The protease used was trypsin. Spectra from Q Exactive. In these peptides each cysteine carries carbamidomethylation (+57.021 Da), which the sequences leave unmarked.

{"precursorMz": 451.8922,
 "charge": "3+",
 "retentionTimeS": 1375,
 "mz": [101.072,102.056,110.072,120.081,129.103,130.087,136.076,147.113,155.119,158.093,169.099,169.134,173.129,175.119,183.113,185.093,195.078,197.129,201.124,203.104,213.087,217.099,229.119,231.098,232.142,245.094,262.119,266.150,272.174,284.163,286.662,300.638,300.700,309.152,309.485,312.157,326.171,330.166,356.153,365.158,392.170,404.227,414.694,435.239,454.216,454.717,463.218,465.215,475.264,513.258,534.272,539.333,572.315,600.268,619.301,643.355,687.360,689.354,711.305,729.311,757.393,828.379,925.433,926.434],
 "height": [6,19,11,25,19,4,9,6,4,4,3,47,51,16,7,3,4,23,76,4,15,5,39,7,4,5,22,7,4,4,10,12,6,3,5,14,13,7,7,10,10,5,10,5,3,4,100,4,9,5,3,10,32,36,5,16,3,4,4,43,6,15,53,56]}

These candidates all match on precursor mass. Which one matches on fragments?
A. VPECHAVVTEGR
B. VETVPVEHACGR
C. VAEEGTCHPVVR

Result: B, VETVPVEHACGR. Matched b and y ions: 4 for A, 13 for B and 1 for C.

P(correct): 99%
Explained peaks:
ion	m/z
immonium E	102.056
immonium H	110.072
y1-NH3	158.093
int(VP-CO)	169.134
y1	175.119
int(VP)	197.129
a2	201.124
int(ET-CO)	203.104
int(ET-H2O)	213.087
b2	229.119
int(ET)	231.098
y2	232.142
y5++	300.638
b3-H2O	312.157
int(PVE)	326.171
b3	330.166
y6-H2O++	356.153
y6++	365.158
y3	392.170
y7++	414.694
y8-H2O++	454.216
y8-H2O++ isotope	454.717
y8++	463.218
y5	600.268
y6-H2O	711.305
y6	729.311
y7	828.379
y8	925.433
y8 isotope	926.434